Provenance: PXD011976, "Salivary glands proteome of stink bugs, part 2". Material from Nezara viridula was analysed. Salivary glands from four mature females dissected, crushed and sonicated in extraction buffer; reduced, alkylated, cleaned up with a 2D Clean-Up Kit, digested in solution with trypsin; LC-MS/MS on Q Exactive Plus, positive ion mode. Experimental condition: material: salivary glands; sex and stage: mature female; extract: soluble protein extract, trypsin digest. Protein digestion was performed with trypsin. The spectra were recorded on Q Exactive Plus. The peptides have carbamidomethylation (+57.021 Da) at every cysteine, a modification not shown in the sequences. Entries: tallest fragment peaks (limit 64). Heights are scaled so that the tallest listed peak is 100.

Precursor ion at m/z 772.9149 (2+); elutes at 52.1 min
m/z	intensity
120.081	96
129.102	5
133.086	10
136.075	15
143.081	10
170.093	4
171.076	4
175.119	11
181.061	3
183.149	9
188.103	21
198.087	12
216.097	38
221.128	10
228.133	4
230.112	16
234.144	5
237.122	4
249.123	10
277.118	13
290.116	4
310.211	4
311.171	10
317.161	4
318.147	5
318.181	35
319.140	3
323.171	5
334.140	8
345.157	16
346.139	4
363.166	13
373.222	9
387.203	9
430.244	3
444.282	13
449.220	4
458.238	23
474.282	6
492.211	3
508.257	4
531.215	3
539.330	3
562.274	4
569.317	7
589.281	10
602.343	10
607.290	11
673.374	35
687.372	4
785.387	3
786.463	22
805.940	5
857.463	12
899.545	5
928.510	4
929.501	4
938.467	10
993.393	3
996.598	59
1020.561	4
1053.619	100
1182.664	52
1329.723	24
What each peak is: 175.12: y1, 474.28: y3, 602.34: y4, 673.37: y5, 786.46: y6, 899.55: y7, 996.60: y8, 1053.62: y9, 1182.66: y10, 1329.72: y11, 216.10: b2, 363.17: b3, 492.21: b4, 198.09: b2-H2O, 345.16: b3-H2O, 346.14: b3-NH3, 531.22: b5-H2O, 188.10: a2, 221.13: int TF-CO, 249.12: int TF, 277.12: int FE, 334.14: int FEG, 120.08: imm. F
Sequence: NTFEGPIIAQWIR (99%)
Calculated mass: 1543.8147 Da; Intensity explained: 65%; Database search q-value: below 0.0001; Protein's organism: Nezara viridula; Observed mass: 1543.815 Da; Residues the ladder does not order: N1-T2, W11-I12